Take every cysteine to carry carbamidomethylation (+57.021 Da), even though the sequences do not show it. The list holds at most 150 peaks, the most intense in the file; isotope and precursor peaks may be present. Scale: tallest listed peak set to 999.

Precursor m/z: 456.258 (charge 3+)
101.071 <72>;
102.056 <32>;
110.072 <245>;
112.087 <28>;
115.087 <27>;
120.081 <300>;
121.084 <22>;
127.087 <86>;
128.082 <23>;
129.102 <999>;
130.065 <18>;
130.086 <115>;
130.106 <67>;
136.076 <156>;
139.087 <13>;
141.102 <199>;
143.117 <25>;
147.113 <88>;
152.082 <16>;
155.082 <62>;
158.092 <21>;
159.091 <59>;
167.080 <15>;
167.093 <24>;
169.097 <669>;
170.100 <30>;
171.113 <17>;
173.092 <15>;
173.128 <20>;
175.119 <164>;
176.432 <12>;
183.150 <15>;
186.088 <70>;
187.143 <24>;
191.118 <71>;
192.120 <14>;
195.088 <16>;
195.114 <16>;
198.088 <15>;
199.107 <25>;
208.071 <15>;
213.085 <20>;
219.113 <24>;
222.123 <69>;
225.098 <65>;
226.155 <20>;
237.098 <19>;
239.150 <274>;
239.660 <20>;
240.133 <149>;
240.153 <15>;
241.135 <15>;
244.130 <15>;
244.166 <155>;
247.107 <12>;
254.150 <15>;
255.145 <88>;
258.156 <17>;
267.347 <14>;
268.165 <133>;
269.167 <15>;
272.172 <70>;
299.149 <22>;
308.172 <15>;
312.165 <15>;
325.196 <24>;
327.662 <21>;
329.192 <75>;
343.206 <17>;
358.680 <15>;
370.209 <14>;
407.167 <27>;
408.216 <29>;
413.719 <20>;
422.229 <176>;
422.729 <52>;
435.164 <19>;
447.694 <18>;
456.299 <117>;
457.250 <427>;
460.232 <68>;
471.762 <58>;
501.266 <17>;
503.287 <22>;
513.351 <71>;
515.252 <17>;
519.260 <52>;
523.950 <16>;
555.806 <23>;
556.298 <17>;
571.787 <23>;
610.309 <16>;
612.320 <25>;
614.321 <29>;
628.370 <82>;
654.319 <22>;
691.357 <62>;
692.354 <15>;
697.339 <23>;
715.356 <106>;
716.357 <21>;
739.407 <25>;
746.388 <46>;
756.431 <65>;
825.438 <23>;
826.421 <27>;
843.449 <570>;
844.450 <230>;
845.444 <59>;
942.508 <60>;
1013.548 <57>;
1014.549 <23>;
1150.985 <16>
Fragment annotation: 147.11 is y1 +K, 519.26 is y5, 746.39 is y7 +AR, 843.45 is y8 +P, 422.23 is y8 2+, 942.51 is y9 +V, 471.76 is y9 2+, 1013.55 is y10 +A, 555.81 is y11 2+ +P, 129.10 is y1-H2O, 130.09 is y1-NH3, 825.44 is y8-H2O, 826.42 is y8-NH3, 413.72 is y8-NH3 2+, 239.15 is b2-H2O, 240.13 is b2-NH3, 120.08 is b2-H2O 2+, 169.10 is b3-NH3 2+, 408.22 is b4-NH3, 254.15 is b5-NH3 2+, 101.07 is a1, 268.17 is int. PAV, 325.20 is int. PAR, 610.31 is int. PARPMG, 112.09 is immonium R-NH3, 130.11 is y1-H2O 13C, 240.15 is b2-H2O 13C, 241.14 is b2-NH3 13C, 269.17 is int. PAV 13C, 422.73 is y8 2+ 13C, 844.45 is y8 13C, 1014.55 is y10 13C
Putative peptide: QKPAVPARPMGSK, probability 99%
PTMs: none | Chemical formula: C59H103N19O16S | Bond coverage: 7 of 12 | Source protein: Altered inheritance of mitochondria protein 21 (NCU04757, Q7S696) | Residues: 737-749 | Species: Neurospora crassa

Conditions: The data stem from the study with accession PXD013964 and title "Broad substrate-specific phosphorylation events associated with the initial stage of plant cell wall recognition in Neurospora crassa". Taxon: Neurospora crassa. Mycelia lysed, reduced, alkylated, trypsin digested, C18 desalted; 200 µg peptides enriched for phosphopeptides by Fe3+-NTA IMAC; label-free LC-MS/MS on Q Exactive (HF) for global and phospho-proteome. Sample conditions: strain: FGSC 2489; genotype: wild type; medium: Vogel's salts, pre-grown on 2% sucrose; treatment: glucomannodextrins; dose: 2 mM; time: 2 minute. Digestion protease: trypsin.